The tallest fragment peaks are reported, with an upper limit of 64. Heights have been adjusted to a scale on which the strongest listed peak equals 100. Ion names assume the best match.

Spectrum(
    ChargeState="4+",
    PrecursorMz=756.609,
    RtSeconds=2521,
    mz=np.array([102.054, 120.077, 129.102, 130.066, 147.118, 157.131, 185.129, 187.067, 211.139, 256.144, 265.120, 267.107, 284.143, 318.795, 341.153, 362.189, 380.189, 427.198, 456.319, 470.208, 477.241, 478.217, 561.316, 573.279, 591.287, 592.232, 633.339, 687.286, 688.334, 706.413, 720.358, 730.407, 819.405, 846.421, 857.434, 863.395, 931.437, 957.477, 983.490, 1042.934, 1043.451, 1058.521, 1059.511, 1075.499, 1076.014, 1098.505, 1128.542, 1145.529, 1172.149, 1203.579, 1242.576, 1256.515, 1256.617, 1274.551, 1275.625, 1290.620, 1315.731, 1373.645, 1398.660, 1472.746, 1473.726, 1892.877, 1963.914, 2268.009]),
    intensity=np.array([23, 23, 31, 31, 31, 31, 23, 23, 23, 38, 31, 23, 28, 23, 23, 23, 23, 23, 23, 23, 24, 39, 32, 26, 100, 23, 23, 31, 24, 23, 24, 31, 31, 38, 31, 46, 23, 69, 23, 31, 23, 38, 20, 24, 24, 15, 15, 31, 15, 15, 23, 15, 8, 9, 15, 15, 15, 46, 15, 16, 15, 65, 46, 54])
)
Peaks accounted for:
- 591.287: b5
- 957.477: y8
- 1892.877: y17
- 1373.645: y12
- 1963.914: y18
- 1058.521: y9
- 129.102: y1-H2O
- 1145.529: y10
- 573.279: y10++
- 477.241: int PHEI
- 688.334: b6
- 1075.499: y20++
- 102.054: imm E
- 380.189: int HEI
- 931.437: b8
- 1043.451: b9-NH3
- 1242.576: b12-NH3
- 1472.746: y13
- 1128.542: y10-NH3
Matches:
#1 NPHEIPWGEAGAEYVVESTGFFTDKDK: 90%
Chemical formula: C137H195N33O45 | Cleavages seen: 11 of 26 | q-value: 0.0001 | Stretches of unproven order: N1-I5, G11-Y14, V16-E17, G20-K27

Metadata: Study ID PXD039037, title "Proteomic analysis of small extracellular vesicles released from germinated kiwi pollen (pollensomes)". Taxonomy: Actinidia chinensis. Recorded for this sample: material: extracellular vesicles from pollen; treatment: germinated pollen; medium: germination medium (10% sucrose, boric acid, calcium nitrate). The digestion used trypsin. MS/MS acquired on TripleTOF 6600.